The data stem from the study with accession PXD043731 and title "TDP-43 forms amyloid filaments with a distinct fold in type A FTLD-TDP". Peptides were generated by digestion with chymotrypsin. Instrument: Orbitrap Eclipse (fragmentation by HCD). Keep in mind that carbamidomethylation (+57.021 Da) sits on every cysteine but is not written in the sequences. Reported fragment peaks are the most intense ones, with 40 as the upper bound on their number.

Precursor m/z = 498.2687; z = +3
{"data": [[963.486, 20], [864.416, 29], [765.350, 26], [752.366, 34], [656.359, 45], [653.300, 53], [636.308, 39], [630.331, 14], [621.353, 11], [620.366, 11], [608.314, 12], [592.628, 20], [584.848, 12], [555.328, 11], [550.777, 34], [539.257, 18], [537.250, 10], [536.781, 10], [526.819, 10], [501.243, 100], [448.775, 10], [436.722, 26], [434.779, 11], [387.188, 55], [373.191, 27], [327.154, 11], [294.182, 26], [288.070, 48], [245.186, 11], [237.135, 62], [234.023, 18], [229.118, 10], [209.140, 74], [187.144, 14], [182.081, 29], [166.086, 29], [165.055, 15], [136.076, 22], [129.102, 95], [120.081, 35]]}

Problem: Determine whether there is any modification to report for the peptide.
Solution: None.

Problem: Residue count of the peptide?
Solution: Length: 14 residues.

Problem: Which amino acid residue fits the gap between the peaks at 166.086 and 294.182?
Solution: Peak-to-peak difference 128.096; matches lysine (K), residue mass 128.095.

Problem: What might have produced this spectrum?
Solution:
* HVAAAEGHVEVVKF [99%]

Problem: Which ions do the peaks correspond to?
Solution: y(1)+ +F (166.086) | y(2)+ +K (294.182) | b(2)+ +HV (237.135) | b(7)+ (636.308) | b(8)++ +H (387.188) | b(9)++ +V (436.722) | b(10)++ +E (501.243) | b(11)++ +V (550.777) | a(2)+ (209.140) | a(7)+ (608.314) | VE internal (229.118) | F immonium (120.081)